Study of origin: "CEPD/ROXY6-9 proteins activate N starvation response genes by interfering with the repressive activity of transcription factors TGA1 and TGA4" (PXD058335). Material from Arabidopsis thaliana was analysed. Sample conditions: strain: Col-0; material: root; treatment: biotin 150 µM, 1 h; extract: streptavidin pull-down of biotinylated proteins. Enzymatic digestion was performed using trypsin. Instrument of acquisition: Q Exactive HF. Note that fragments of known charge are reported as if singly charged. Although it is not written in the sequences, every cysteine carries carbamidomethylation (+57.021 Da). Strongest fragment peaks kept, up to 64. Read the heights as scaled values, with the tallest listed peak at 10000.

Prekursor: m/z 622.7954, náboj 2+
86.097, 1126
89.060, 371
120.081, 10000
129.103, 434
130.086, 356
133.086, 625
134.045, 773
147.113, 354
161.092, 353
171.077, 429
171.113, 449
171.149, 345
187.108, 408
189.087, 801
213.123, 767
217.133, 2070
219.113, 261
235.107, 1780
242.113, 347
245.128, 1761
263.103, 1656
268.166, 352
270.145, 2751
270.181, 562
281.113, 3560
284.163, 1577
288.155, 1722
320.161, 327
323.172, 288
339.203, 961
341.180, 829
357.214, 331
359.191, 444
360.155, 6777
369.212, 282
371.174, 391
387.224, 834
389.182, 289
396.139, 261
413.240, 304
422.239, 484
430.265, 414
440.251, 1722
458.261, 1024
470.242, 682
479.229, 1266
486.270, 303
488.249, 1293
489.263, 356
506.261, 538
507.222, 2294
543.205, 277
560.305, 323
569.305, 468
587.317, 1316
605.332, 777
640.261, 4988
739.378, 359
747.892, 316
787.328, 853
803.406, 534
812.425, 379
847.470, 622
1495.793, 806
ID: TSVVAFPFDFD
Reliability: near certain, 99%
Calculated monoisotopic mass: 1243.5761 Da
Precursor neutral mass: 1243.576 Da
Specificity: one end was not made by the enzyme
Stretches of unproven order: T1-S2
Matched peaks:
86.097, 1126 [?]
89.060, 371 [?]
120.081, 10000 [imm F]
129.103, 434 [?]
130.086, 356 [?]
133.086, 625 [?]
134.045, 773 [y1]
147.113, 354 [?]
161.092, 353 [a2]
171.077, 429 [b2-H2O]
171.113, 449 [int(VA)]
171.149, 345 [?]
187.108, 408 [int(SV)]
189.087, 801 [b2]
213.123, 767 [?]
217.133, 2070 [int(FP-CO)]
219.113, 261 [int(AF)]
235.107, 1780 [?]
242.113, 347 [?]
245.128, 1761 [int(FP)]
263.103, 1656 [y2-H2O]
268.166, 352 [?]
270.145, 2751 [b3-H2O]
270.181, 562 [int(VVA)]
281.113, 3560 [y2]
284.163, 1577 [?]
288.155, 1722 [b3]
320.161, 327 [?]
323.172, 288 [?]
339.203, 961 [?]
341.180, 829 [?]
357.214, 331 [int(SVVA)]
359.191, 444 [?]
360.155, 6777 [int(PFD)]
369.212, 282 [b4-H2O]
371.174, 391 [?]
387.224, 834 [b4]
389.182, 289 [?]
396.139, 261 [y3]
413.240, 304 [?]
422.239, 484 [?]
430.265, 414 [a5]
440.251, 1722 [b5-H2O]
458.261, 1024 [b5]
470.242, 682 [?]
479.229, 1266 [?]
486.270, 303 [?]
488.249, 1293 [?]
489.263, 356 [?]
506.261, 538 [?]
507.222, 2294 [int(FPFD)]
543.205, 277 [y4]
560.305, 323 [?]
569.305, 468 [?]
587.317, 1316 [b6-H2O]
605.332, 777 [b6]
640.261, 4988 [y5]
739.378, 359 [?]
747.892, 316 [?]
787.328, 853 [y6]
803.406, 534 [?]
812.425, 379 [?]
847.470, 622 [?]
1495.793, 806 [?]